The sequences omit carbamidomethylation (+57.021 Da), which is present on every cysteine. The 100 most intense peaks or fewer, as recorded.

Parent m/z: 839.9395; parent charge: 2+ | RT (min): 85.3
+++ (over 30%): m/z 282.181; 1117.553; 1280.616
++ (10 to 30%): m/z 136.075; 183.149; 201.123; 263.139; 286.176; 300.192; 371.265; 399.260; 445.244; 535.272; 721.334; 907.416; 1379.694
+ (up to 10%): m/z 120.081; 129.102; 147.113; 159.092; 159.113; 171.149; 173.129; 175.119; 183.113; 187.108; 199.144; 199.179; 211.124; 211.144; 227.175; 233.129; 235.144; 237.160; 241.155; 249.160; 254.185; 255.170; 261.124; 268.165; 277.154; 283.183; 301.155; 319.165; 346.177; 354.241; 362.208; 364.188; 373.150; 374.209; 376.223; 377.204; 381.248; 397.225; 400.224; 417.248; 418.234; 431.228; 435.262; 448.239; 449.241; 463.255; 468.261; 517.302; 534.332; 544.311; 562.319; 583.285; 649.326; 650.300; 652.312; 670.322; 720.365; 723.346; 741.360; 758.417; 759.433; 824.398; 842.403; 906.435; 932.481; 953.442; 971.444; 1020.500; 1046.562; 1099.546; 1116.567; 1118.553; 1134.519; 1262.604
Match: LSVVYPIWADSATQ[Deamidated]K
ID confidence: highly likely
Close rivals: none found
Modifications: deamidation on Q14; Chemical formula: C78H119N17O24; Calculated mass: 1677.8614 Da; Explained intensity: 80%; Order taken from the database: L1-S2, T13-Q14
Assigned peaks:
129.10,y(1)-H2O
136.08,immonium Y
147.11,y(1)
159.09,immonium W
159.11,int. SV-CO
171.15,int. VV-CO
173.13,a(2)
183.11,b(2)-H2O
183.15,int. PI-CO
187.11,int. SV
199.14,int. VV
201.12,b(2)
211.14,int. PI
233.13,int. YP-CO
235.14,int. VY-CO
261.12,int. YP
263.14,int. VY
268.17,int. SVV-H2O
282.18,b(3)-H2O
283.18,b(3)-H2O+i
286.18,int. SVV
300.19,b(3)
362.21,int. VVY
371.27,a(4)
373.15,int. WAD
374.21,int. YPI
377.20,y(3)
381.25,b(4)-H2O
397.23,int. PIW
399.26,b(4)
448.24,y(4)
449.24,int. SVVY
468.26,int. PIWA
534.33,a(5)
535.27,y(5)
544.31,b(5)-H2O
562.32,b(5)
583.29,int. PIWAD
650.30,y(6)
670.32,int. PIWADS
721.33,y(7)
907.42,y(8)
1020.50,y(9)
1099.55,y(10)-H2O
1117.55,y(10)
1118.55,y(10)+i
1262.60,y(11)-H2O
1280.62,y(11)
1379.69,y(12)

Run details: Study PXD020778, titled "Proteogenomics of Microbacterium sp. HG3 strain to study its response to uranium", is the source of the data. Taxon: Microbacterium sp. Experimental condition: strain: HG3. The peptides come from proteins digested with trypsin. Analysis was carried out on Q Exactive HF.